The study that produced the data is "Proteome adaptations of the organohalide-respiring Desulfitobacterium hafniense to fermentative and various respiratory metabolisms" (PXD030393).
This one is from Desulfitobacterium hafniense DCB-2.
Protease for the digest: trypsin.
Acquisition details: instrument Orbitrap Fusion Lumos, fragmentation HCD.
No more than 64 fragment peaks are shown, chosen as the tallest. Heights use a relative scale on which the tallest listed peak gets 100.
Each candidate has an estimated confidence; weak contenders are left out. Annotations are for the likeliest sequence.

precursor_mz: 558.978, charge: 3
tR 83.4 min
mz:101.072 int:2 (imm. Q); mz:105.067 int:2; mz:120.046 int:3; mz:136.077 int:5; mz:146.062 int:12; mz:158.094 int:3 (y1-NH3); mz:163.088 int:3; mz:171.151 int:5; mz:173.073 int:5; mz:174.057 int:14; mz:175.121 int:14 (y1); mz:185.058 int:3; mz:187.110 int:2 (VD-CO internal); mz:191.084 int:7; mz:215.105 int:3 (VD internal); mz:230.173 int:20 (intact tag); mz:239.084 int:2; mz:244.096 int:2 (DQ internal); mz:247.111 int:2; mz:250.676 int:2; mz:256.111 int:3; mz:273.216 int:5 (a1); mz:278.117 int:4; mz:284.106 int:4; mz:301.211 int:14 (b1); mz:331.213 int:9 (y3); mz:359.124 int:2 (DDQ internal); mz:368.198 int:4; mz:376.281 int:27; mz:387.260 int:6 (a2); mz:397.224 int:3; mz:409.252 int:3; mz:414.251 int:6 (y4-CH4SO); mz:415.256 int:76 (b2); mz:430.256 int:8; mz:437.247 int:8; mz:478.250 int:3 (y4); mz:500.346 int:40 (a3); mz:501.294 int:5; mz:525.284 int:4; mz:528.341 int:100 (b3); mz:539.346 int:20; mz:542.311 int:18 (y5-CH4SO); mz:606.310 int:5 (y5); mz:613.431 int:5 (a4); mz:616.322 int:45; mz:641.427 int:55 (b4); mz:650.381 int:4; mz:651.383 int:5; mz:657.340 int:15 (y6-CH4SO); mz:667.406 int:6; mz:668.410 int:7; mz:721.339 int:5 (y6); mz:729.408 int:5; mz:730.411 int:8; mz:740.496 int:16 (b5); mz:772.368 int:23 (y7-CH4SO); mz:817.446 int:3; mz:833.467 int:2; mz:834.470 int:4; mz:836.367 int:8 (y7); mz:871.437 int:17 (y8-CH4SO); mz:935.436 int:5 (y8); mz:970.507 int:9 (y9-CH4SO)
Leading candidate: (+229.16)-ANILVVDDQM(+15.99)GVR
Estimated probability: 0.99
Monoisotopic mass: 1673.8973 Da | Cleavages seen: 11 of 12 | Protein's organism: Desulfitobacterium hafniense | Observed mass: 1673.912 Da | Order not fixed by the main ion series: G11-V12